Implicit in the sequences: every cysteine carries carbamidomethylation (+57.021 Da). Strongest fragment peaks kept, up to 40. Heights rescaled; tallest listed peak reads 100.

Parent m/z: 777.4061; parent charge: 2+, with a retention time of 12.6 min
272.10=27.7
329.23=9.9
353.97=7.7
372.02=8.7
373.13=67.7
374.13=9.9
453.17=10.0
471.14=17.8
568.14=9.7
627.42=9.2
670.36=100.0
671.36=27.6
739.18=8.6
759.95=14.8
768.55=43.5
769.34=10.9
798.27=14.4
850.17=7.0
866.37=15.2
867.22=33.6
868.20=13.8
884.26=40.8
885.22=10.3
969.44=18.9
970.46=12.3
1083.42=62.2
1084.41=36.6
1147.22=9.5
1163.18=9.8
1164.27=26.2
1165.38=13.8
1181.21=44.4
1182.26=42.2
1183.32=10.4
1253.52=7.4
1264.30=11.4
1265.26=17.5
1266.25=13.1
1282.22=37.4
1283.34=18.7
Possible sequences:
* SGGVAVNGNQPSLTPR	secure
Monoisotopic mass: 1552.7958 Da; Intensity explained: 78%; Cleavages seen: 8 of 15
Marked peaks:
272.10 y2
353.97 b5-H2O
372.02 b5
373.13 y3
374.13 y3+i
453.17 b6-H2O
471.14 b6
568.14 b7-NH3
627.42 y12²⁺
670.36 y6
671.36 y6+i
739.18 b9-NH3
768.55 parent-H2O²⁺
798.27 y7
866.37 b10-H2O
867.22 b10-NH3
868.20 b10-NH3+i
884.26 b10
885.22 b10+i
969.44 y9
970.46 y9+i
1083.42 y10
1084.41 y10+i
1181.21 b13
1253.52 y12
1282.22 b14
1283.34 b14+i

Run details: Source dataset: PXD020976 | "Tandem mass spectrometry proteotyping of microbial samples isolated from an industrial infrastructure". Digestion protease: trypsin. Instrument of acquisition: LTQ Orbitrap. The fragment scans are low resolution (about ±0.5 m/z).